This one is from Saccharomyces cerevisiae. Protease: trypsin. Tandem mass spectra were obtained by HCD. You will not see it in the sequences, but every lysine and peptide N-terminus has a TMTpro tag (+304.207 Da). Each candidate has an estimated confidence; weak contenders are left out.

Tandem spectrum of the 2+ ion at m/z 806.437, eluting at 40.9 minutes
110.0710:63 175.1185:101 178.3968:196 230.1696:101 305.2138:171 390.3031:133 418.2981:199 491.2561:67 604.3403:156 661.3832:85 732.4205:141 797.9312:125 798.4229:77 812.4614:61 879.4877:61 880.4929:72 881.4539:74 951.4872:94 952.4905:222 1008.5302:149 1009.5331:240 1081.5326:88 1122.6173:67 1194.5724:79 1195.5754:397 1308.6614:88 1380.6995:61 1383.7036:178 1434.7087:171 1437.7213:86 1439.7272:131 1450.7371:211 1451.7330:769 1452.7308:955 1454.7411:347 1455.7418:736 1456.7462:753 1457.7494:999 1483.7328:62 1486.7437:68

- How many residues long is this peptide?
  12 residues.

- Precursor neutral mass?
  (m/z − 1.00728) × 2 = 1610.859 Da.

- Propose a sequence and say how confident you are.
  INEAFEIATSGR
Reliability: confident

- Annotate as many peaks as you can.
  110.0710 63 none
175.1185 101 y(1)
178.3968 196 none
230.1696 101 none
305.2138 171 cleaved tag
390.3031 133 a(1)
418.2981 199 b(1)
491.2561 67 y(5)
604.3403 156 y(6)
661.3832 85 b(3)
732.4205 141 b(4)
797.9312 125 none
798.4229 77 none
812.4614 61 none
879.4877 61 b(5)
880.4929 72 none
881.4539 74 none
951.4872 94 y(9)
952.4905 222 none
1008.5302 149 b(6)
1009.5331 240 none
1081.5326 88 none
1122.6173 67 none
1194.5724 79 y(11)
1195.5754 397 none
1308.6614 88 none
1380.6995 61 none
1383.7036 178 none
1434.7087 171 none
1437.7213 86 none
1439.7272 131 none
1450.7371 211 none
1451.7330 769 none
1452.7308 955 none
1454.7411 347 none
1455.7418 736 none
1456.7462 753 none
1457.7494 999 none
1483.7328 62 none
1486.7437 68 none

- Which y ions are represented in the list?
  y1, y5, y6, y9 and y11.